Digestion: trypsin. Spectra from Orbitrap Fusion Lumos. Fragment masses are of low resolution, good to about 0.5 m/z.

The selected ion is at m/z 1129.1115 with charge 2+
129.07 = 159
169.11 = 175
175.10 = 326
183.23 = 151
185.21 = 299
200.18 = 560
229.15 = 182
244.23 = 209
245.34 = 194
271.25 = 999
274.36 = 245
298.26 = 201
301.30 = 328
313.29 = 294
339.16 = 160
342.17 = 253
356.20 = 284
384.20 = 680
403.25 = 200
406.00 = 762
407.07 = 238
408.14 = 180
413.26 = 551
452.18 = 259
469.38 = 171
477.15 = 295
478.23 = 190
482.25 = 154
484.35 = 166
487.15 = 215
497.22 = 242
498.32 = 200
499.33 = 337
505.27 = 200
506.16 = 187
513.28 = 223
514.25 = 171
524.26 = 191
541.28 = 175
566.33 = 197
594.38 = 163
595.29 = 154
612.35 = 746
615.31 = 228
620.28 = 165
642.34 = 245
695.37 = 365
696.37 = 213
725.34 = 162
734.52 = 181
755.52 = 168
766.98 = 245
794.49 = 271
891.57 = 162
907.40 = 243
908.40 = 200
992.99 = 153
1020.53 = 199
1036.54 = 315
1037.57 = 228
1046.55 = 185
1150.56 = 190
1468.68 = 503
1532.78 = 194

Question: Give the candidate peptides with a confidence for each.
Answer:
* AQALLDIPM[Oxidation]LEQYIELVGPK [99%]

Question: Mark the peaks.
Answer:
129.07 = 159 y1-H2O
169.11 = 175 ?
175.10 = 326 ?
183.23 = 151 b2-NH3
185.21 = 299 ?
200.18 = 560 b2
229.15 = 182 ?
244.23 = 209 y2
245.34 = 194 ?
271.25 = 999 b3
274.36 = 245 ?
298.26 = 201 ?
301.30 = 328 y3
313.29 = 294 ?
339.16 = 160 ?
342.17 = 253 ?
356.20 = 284 a4
384.20 = 680 b4
403.25 = 200 ?
406.00 = 762 ?
407.07 = 238 ?
408.14 = 180 ?
413.26 = 551 ?
452.18 = 259 ?
469.38 = 171 a5
477.15 = 295 ?
478.23 = 190 ?
482.25 = 154 ?
484.35 = 166 ?
487.15 = 215 ?
497.22 = 242 b5
498.32 = 200 ?
499.33 = 337 ?
505.27 = 200 ?
506.16 = 187 ?
513.28 = 223 y5
514.25 = 171 ?
524.26 = 191 ?
541.28 = 175 ?
566.33 = 197 ?
594.38 = 163 b6-H2O
595.29 = 154 ?
612.35 = 746 b6
615.31 = 228 ?
620.28 = 165 ?
642.34 = 245 y6
695.37 = 365 ?
696.37 = 213 ?
725.34 = 162 b7
734.52 = 181 ?
755.52 = 168 y7
766.98 = 245 y13 2+
794.49 = 271 a8
891.57 = 162 ?
907.40 = 243 ?
908.40 = 200 ?
992.99 = 153 ?
1020.53 = 199 ?
1036.54 = 315 ?
1037.57 = 228 ?
1046.55 = 185 y9
1150.56 = 190 ?
1468.68 = 503 ?
1532.78 = 194 y13

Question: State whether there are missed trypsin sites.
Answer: It has none.